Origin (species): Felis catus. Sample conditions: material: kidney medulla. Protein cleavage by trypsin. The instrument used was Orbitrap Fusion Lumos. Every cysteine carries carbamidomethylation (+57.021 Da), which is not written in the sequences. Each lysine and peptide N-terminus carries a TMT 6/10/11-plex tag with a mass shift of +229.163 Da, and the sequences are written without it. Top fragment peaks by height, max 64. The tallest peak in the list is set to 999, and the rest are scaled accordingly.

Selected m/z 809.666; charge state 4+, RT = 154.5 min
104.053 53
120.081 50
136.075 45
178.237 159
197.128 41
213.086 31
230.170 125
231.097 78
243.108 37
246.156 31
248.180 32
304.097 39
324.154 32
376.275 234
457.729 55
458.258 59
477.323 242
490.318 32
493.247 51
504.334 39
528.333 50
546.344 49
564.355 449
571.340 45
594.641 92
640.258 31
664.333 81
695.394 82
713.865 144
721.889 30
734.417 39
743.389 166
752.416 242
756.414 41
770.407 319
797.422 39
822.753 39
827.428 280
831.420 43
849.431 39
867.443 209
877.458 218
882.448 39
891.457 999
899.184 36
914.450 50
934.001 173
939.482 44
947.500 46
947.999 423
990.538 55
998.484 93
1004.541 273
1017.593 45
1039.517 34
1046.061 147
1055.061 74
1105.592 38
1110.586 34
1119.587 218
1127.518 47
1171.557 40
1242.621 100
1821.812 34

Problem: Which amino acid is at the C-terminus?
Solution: Lysine [K].

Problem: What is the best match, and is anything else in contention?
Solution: GGNIGDGGGAADRVINQILTEMDGMSTK
Certainty: 0.99

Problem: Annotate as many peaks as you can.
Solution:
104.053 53 imm. M
120.081 50 unknown
136.075 45 unknown
178.237 159 unknown
197.128 41 unknown
213.086 31 int TE-H2O
230.170 125 intact tag
231.097 78 int TE
243.108 37 int NQ
246.156 31 unknown
248.180 32 unknown
304.097 39 int MDG
324.154 32 unknown
376.275 234 y1
457.729 55 unknown
458.258 59 b3
477.323 242 y2
490.318 32 unknown
493.247 51 unknown
504.334 39 unknown
528.333 50 unknown
546.344 49 y3-H2O
564.355 449 y3
571.340 45 b4
594.641 92 unknown
640.258 31 unknown
664.333 81 b13²⁺
695.394 82 y4
713.865 144 b14²⁺
721.889 30 unknown
734.417 39 unknown
743.389 166 b6
752.416 242 y5
756.414 41 unknown
770.407 319 b15²⁺
797.422 39 unknown
822.753 39 unknown
827.428 280 b16²⁺
831.420 43 unknown
849.431 39 y6-H2O
867.443 209 y6
877.458 218 unknown
882.448 39 b17-H2O²⁺
891.457 999 b17²⁺
899.184 36 unknown
914.450 50 b9
934.001 173 unknown
939.482 44 b18-NH3²⁺
947.500 46 unknown
947.999 423 b18²⁺
990.538 55 unknown
998.484 93 y7
1004.541 273 b19²⁺
1017.593 45 unknown
1039.517 34 unknown
1046.061 147 b20-H2O²⁺
1055.061 74 b20²⁺
1105.592 38 unknown
1110.586 34 b21-H2O²⁺
1119.587 218 b21²⁺
1127.518 47 y8
1171.557 40 b12
1242.621 100 b23²⁺
1821.812 34 unknown

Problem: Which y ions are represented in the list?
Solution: y1, y2, y3, y4, y5, y6, y7 and y8.

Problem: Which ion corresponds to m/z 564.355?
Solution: The peak at m/z 564.355 is the ion y3, which here means the last 3 residues (STK), charge 1+.